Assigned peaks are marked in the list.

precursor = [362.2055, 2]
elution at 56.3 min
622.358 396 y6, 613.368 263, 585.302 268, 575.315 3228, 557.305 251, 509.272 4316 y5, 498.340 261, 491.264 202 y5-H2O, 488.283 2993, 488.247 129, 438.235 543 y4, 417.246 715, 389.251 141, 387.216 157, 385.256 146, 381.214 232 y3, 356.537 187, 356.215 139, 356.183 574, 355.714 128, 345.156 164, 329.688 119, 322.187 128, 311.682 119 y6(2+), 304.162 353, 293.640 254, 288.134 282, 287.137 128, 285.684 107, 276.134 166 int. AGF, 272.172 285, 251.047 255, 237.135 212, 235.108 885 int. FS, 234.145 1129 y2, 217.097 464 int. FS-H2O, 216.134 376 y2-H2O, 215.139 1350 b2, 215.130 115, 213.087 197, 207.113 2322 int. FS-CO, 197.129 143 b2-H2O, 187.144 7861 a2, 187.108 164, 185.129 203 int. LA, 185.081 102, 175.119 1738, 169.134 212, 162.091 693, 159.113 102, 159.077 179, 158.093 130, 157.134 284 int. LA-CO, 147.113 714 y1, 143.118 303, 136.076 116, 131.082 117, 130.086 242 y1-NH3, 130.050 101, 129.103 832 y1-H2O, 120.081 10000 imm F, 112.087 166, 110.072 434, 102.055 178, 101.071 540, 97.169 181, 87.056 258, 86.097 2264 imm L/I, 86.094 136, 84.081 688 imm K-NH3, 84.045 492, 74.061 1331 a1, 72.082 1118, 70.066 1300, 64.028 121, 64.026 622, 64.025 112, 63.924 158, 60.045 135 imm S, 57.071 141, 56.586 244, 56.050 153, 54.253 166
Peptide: TLAGFSK (confidence 99%)
Monoisotopic mass: 722.3963 Da
Precursor error: +0.2 ppm
Cleavages seen: 6 of 6
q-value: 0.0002
Protein: Golgi-specific brefeldin A-resistance guanine nucleotide exchange factor 1 (garz, A1Z8W8)
Residues: 899-905
Species: Drosophila melanogaster
Residues whose order the peaks leave open: none

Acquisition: The sample analysed here came from Drosophila melanogaster. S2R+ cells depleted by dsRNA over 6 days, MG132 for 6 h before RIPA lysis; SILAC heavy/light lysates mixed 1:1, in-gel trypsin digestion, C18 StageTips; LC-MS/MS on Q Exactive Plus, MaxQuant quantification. Sample conditions: strain: S2R+; material: cells; genotype: control knockdown (lacZ dsRNA). The peptides result from digestion with trypsin. Fragment spectra were generated by HCD and measured on Q Exactive Plus.